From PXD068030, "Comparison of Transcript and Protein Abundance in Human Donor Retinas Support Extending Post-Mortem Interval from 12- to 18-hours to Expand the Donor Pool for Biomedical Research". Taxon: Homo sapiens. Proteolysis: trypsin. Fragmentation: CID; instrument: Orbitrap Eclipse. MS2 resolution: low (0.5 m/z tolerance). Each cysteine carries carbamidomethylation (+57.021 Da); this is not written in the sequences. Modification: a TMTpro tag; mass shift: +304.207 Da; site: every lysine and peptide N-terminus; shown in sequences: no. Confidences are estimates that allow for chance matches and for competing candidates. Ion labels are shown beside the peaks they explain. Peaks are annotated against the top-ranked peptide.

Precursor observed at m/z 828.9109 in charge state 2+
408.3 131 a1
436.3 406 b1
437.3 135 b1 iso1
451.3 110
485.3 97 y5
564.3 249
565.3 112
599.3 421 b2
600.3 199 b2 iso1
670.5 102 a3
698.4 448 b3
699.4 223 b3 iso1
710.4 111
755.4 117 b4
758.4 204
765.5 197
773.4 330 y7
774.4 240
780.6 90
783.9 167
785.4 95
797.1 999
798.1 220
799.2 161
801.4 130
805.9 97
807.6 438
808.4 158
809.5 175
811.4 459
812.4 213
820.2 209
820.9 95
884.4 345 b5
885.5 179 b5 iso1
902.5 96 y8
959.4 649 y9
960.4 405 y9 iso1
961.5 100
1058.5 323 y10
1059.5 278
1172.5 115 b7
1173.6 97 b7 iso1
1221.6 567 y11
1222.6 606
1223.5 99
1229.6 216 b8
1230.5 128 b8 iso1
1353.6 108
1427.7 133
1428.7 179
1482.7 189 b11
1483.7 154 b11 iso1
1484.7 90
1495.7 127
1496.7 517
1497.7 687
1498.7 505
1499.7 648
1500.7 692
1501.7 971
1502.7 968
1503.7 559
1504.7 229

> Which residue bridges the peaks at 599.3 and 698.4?
The spacing of 99.1 matches valine (V), whose residue mass is 99.1.

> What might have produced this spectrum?
MYVGECQGPGVR
Est. probability: 99%

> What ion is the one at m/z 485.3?
m/z 485.3 is y5: the last 5 residues (GPGVR), charge 1+.

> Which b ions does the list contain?
b1, b2, b3, b4, b5, b7, b8 and b11.

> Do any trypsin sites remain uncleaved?
No site was missed.